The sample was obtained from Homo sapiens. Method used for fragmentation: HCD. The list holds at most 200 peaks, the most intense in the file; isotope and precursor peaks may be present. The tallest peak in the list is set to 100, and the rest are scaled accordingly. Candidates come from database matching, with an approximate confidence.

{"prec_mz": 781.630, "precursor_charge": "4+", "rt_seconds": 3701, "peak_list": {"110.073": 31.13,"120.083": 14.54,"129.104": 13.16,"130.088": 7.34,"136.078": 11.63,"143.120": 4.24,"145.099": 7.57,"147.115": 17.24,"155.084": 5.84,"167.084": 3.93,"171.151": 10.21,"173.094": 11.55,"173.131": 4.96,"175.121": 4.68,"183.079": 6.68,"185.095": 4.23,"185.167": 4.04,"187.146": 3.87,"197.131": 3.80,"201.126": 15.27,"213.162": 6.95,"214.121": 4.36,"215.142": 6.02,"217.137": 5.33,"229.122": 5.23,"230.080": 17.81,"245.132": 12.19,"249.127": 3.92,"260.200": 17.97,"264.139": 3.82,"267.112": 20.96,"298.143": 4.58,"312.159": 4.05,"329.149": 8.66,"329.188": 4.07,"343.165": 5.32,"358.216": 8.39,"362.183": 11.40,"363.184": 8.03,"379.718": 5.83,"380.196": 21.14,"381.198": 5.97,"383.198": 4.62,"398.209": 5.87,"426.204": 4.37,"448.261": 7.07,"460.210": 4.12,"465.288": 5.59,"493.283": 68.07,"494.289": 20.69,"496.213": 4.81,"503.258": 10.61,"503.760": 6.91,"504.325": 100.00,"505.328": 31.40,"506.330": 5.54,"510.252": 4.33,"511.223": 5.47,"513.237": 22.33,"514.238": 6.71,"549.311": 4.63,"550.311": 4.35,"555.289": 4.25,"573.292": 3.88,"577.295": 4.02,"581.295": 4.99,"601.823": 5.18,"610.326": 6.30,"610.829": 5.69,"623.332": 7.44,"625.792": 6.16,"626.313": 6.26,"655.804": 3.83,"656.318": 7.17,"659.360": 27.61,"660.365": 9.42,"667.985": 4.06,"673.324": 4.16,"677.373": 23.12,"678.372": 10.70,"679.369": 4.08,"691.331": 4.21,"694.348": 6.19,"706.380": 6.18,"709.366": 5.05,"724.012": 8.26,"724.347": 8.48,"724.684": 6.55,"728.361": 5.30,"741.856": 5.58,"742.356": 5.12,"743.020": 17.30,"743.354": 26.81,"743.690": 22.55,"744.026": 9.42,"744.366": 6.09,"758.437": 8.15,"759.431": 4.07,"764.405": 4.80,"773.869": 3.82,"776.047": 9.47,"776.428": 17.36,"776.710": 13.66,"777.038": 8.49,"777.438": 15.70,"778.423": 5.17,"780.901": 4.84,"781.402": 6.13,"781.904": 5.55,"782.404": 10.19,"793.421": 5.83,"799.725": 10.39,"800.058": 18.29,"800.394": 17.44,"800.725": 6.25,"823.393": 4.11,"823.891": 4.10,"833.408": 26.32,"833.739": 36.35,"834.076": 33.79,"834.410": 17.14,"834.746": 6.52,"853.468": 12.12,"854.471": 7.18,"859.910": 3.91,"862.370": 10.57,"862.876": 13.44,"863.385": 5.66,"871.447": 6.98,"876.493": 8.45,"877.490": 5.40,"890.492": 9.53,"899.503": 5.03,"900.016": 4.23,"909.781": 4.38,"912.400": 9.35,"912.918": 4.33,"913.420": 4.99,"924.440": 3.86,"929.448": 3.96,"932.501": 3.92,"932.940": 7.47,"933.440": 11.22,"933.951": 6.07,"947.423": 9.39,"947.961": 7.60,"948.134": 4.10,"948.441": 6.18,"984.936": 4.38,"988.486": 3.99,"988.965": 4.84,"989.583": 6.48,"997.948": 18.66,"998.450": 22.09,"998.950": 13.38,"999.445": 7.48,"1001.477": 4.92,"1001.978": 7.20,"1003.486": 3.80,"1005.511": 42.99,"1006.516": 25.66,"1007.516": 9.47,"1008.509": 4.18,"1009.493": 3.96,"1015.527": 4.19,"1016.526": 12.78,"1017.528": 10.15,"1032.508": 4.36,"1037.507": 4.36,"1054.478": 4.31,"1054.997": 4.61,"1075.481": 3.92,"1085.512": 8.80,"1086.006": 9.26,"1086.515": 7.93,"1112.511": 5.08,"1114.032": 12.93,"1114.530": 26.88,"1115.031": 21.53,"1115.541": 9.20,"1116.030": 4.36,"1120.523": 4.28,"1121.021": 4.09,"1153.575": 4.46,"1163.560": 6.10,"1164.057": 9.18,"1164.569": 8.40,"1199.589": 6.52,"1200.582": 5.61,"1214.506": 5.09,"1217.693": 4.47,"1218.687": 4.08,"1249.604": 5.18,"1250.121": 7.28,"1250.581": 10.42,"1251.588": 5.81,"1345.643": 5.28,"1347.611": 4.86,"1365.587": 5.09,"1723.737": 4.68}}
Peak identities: imm(H) at 110.073, imm(F) at 120.083, y1-H2O at 129.104, y1-NH3 at 130.088, imm(Y) at 136.078, y1 at 147.115, b2-H2O at 167.084, b2 at 185.095, y2 at 260.200, VND internal at 329.149, TAVG internal at 329.188, NDI internal at 343.165, PFL internal at 358.216, GPAH internal at 363.184, b4-H2O at 380.196, b4-H2O 13C at 381.198, b4 at 398.209, b5-NH3 at 496.213, y4 at 504.325, y4 13C at 505.328, y4 13C2 at 506.330, b5 at 513.237, b5 13C at 514.238, y9^2 at 577.295, b6 at 626.313, y16^3 at 667.985, y6 at 706.380, b7-H2O at 709.366, y18^3 at 724.012, y18^3 13C at 724.347, y18^3 13C2 at 724.684, y19^3 at 743.020, y19^3 13C at 743.354, y19^3 13C2 at 743.690, y19^3 13C3 at 744.026, y20^3 at 776.047, y21^3 at 799.725, y21^3 13C at 800.058, y21^3 13C2 at 800.394, y21^3 13C3 at 800.725, y22^3 at 833.408, y22^3 13C at 833.739, y22^3 13C2 at 834.076, y22^3 13C3 at 834.410, y7 at 853.468, y7 13C at 854.471, b17^2 at 871.447, y15-NH3^2 at 924.440, y15^2 at 932.940, y15^2 13C at 933.440, y16^2 at 1001.477, y16^2 13C at 1001.978, y27^3 at 1009.493, y8 at 1016.526, y8 13C at 1017.528, y18^2 at 1085.512, y18^2 13C at 1086.006, y18^2 13C2 at 1086.515, y19^2 at 1114.032, y19^2 13C at 1114.530, y19^2 13C2 at 1115.031, y19^2 13C3 at 1115.541, y9 at 1153.575, y20^2 at 1163.560, y20^2 13C at 1164.057, y22^2 at 1249.604, y10-H2O at 1250.581, y10-H2O 13C at 1251.588
Matches: {"PSVNDITAVGPAHFYATNDHYFSDPFLK": 0.99}
Formula: C145H203N35O43
Calculated mass: 3122.4774 Da
Share of listed intensity explained: 46%
Species: Homo sapiens